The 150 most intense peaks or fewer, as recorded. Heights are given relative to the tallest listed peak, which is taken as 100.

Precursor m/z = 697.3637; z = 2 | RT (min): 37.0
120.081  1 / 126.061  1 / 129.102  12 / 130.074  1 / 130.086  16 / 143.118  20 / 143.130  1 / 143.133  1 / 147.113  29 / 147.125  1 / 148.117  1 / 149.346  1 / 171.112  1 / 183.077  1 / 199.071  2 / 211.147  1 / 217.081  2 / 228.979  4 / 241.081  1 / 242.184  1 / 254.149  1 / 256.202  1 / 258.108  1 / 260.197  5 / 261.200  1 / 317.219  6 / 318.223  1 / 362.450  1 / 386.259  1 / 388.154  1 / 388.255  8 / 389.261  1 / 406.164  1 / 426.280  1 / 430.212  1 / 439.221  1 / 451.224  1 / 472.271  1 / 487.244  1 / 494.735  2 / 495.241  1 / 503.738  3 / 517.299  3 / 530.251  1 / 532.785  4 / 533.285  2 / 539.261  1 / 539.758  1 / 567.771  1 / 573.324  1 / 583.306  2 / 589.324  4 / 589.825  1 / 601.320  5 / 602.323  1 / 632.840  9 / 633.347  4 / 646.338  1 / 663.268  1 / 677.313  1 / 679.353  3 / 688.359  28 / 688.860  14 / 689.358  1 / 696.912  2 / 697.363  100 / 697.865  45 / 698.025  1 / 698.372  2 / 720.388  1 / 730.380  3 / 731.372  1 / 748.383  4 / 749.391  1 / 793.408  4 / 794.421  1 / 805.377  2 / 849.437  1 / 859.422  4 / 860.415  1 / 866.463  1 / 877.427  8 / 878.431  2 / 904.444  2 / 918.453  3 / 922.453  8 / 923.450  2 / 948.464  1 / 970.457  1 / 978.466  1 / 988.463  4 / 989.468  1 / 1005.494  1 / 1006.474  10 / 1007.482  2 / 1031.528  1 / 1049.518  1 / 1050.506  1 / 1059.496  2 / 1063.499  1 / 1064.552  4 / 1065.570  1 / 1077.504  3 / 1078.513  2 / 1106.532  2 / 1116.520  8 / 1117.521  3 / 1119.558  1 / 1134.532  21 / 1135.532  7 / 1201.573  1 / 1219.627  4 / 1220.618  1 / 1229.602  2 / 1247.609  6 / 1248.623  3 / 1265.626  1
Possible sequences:
#1 ESLK(me)EFEEAGIK, probability 90%
Modified residues: methylation on K4
Elemental formula: C62H100N14O22
Monoisotopic mass: 1392.7137 Da
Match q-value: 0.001
Neutral mass: 1392.713 Da
Ion assignments: 120.081 -> imm. F, 129.102 -> y1-H2O, 130.086 -> y1-NH3, 143.118 -> internal GI-CO, 147.113 -> y1, 148.117 -> y1 iso1, 171.112 -> internal GI, 199.071 -> b2-H2O, 217.081 -> b2, 242.184 -> y2-H2O, 256.202 -> internal LK(me), 258.108 -> internal EAG, 260.197 -> y2, 261.200 -> y2 iso1, 317.219 -> y3, 318.223 -> y3 iso1, 388.255 -> y4, 389.261 -> y4 iso1, 406.164 -> internal EFE, 430.212 -> b7-H2O²⁺, 439.221 -> b7²⁺, 472.271 -> b4, 494.735 -> b8-H2O²⁺, 495.241 -> b8-H2O²⁺ iso1, 503.738 -> b8²⁺, 517.299 -> y5, 530.251 -> b9-H2O²⁺, 532.785 -> y9²⁺, 533.285 -> y9²⁺ iso1, 539.261 -> b9²⁺, 539.758 -> b9²⁺ iso1, 567.771 -> b10²⁺, 573.324 -> a5, 583.306 -> b5-H2O, 589.324 -> y10²⁺, 589.825 -> y10²⁺ iso1, 601.320 -> b5, 602.323 -> b5 iso1, 632.840 -> y11²⁺, 633.347 -> y11²⁺ iso1, 646.338 -> y6, 688.359 -> p-H2O²⁺, 688.860 -> p-H2O²⁺ iso1, 689.358 -> p-H2O²⁺ iso2, 697.363 -> p²⁺, 697.865 -> p²⁺ iso1, 698.372 -> p²⁺ iso2, 720.388 -> a6, 730.380 -> b6-H2O, 731.372 -> b6-NH3, 748.383 -> b6, 749.391 -> b6 iso1, 793.408 -> y7, 849.437 -> a7, 859.422 -> b7-H2O, 877.427 -> b7, 878.431 -> b7 iso1, 904.444 -> y8-H2O, 922.453 -> y8, 923.450 -> y8 iso1, 988.463 -> b8-H2O, 989.468 -> b8-H2O iso1, 1006.474 -> b8, 1007.482 -> b8 iso1, 1049.518 -> a9, 1059.496 -> b9-H2O, 1064.552 -> y9, 1077.504 -> b9, 1078.513 -> b9 iso1, 1106.532 -> a10, 1116.520 -> b10-H2O, 1117.521 -> b10-H2O iso1, 1134.532 -> b10, 1135.532 -> b10 iso1, 1219.627 -> a11, 1229.602 -> b11-H2O, 1247.609 -> b11, 1248.623 -> b11 iso1

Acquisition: Cleaved with trypsin. Instrument and fragmentation method: Orbitrap Exploris 480, HCD.